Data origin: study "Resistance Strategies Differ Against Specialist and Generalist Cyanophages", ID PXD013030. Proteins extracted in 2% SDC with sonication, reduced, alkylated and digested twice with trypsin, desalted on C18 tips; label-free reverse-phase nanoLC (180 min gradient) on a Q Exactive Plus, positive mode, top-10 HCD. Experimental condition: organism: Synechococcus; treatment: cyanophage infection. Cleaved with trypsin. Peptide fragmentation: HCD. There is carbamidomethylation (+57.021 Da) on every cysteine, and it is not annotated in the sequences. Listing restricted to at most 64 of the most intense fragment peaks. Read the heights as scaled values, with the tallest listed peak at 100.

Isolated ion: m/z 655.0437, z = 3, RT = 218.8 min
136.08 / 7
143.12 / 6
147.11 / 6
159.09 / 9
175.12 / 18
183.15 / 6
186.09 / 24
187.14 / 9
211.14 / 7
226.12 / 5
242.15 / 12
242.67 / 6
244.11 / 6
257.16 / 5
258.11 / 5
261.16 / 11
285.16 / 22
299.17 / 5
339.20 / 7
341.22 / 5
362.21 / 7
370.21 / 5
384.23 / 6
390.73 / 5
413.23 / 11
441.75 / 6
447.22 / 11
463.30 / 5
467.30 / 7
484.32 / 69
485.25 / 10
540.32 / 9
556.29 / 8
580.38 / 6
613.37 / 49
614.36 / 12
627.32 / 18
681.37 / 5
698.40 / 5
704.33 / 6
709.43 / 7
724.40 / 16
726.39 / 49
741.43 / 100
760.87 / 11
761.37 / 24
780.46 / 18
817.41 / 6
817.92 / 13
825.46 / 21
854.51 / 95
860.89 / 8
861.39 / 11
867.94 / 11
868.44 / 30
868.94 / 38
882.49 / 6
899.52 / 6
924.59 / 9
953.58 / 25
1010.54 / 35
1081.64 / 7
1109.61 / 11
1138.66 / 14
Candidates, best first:
  WGLQAAVVGQVLQEPLVR [99%]
Elemental formula: C90H147N25O24
Calculated monoisotopic mass: 1962.1051 Da
Observed mass: 1962.109 Da
Order taken from the database: W1-G2, L3-Q4, P15-V17
Interpreted peaks:
y6: 741.43
y7: 854.51
y4: 484.32
b7: 726.39
y5: 613.37
b10: 1010.54
y8: 953.58
GQ internal: 186.09
VGQ internal: 285.16
b8: 825.46
y1: 175.12
b6: 627.32
y6-17: 724.40
y10: 1138.66
LQ internal: 242.15
b11: 1109.61
b4: 485.25
W immonium: 159.09
b5: 556.29
PL internal: 211.14
y6-18^2: 362.21
y4-17: 467.30
y9: 1081.64
PL-28 internal: 183.15
y4^2: 242.67
b9: 882.49
LQAA internal: 384.23
b2: 244.11
a7: 698.40
y2-17: 257.16
GLQ internal: 299.17
QE internal: 258.11
GLQA internal: 370.21
QVL internal: 341.22